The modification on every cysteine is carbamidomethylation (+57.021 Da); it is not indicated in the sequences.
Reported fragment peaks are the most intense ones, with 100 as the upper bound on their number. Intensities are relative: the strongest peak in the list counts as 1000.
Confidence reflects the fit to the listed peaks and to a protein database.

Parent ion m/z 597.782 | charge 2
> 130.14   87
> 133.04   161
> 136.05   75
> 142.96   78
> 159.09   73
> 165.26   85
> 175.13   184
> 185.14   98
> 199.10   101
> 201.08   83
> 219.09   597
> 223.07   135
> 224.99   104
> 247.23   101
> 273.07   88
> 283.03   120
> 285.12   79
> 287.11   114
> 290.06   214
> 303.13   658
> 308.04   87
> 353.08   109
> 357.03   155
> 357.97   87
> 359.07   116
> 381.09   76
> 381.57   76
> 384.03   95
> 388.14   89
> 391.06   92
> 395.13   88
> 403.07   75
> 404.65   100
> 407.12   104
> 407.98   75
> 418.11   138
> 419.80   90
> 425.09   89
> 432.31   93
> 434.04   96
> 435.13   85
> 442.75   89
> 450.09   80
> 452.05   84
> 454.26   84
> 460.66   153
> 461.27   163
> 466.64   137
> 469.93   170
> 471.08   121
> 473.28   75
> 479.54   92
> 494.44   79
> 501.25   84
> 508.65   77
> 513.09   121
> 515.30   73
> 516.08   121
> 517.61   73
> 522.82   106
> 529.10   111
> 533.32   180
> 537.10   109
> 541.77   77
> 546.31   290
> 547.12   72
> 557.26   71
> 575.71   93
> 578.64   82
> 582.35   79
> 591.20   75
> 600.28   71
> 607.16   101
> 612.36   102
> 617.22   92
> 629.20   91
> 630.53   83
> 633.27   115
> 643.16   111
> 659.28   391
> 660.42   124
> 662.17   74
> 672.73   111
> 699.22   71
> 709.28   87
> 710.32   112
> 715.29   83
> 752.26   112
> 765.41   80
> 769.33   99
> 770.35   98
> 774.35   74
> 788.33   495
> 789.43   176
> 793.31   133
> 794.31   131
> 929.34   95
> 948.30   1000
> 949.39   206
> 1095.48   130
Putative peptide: VFCELQDQR, 99%
Mods: only the fixed ones | Chemical formula: C50H79N15O17S | Calculated mass: 1193.5499 Da | Intensity explained: 36% | Bonds covered: 8 of 8 | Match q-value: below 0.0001 | Protein: HEAT domain containing protein (Tery_4484, Q10WA4) | Residues: 53-61 | Taxon: Trichodesmium erythraeum | Order taken from the database: none
Ions assigned:
y1: 175.13
a2: 219.09
b2: 247.23
y2-H2O: 285.12
y2: 303.13
b3: 407.12
y3: 418.11
y4: 546.31
y4 M+1: 547.12
y5: 659.28
y5 M+1: 660.42
y6: 788.33
y6 M+1: 789.43
y7: 948.30
y7 M+1: 949.39
y8: 1095.48

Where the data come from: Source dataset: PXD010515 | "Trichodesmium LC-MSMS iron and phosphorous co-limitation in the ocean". Origin (species): Trichodesmium erythraeum IMS101. Digest: trypsin. Instrument used: Orbitrap Fusion. Low-resolution MS/MS; allow 0.5 m/z on fragment masses.